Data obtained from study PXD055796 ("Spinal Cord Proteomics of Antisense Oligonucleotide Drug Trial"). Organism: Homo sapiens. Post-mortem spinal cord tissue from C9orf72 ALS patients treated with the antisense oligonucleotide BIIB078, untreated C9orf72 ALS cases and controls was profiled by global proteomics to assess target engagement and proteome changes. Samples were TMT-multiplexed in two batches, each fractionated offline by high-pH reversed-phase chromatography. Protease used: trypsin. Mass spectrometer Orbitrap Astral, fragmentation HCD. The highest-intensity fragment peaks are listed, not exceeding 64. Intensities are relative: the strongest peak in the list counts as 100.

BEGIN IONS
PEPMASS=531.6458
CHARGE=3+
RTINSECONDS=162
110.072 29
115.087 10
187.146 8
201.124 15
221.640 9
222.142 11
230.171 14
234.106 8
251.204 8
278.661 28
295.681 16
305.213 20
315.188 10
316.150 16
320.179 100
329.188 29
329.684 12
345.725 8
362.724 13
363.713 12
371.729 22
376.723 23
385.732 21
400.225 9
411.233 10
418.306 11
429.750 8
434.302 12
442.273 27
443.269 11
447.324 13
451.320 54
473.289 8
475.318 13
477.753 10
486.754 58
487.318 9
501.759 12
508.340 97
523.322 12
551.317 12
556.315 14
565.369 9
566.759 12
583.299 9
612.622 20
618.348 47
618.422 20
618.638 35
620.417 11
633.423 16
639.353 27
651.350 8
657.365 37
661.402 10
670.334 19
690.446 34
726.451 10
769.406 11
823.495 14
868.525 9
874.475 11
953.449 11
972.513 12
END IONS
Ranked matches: {"(+304.21)-HGGTLSDLGK(+304.21)": 0.99}
Elemental formula: C57[13C]14H119N15[15N]4O21
Mass error: -1.5 ppm
Matched intensity: 51%
Cleavages seen: 7 of 9
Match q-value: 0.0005
Organism: Homo sapiens
Observed mass: 1591.916 Da
Annotated peaks:
- 451.32: y1
- 508.34: y2
- 442.27: b1
- 221.64: b1^2
- 556.32: b3
- 278.66: b3^2
- 657.37: b4
- 329.19: b4^2
- 385.73: b5^2
- 972.51: b7
- 486.75: b7^2
- 639.35: b4-H2O
- 320.18: b4-H2O^2
- 376.72: b5-H2O^2
- 477.75: b7-H2O^2
- 201.12: LS internal
- 316.15: LSD internal
- 110.07: immonium H
- 305.21: tag ion